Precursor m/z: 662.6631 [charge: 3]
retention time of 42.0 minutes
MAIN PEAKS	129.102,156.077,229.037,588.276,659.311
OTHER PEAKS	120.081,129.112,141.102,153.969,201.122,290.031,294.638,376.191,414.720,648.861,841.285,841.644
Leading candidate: KTVAPQGQDMASIAPDNRS (60%)
Ions assigned: y5^2+ at 294.64, y3 at 376.19, y5 at 588.28, y6 at 659.31

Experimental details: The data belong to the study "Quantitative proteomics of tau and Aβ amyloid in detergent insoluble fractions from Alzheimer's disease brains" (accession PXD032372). Derived from Homo sapiens. For digestion, Lys-N was used. Instrument = Orbitrap Eclipse; fragmentation = HCD.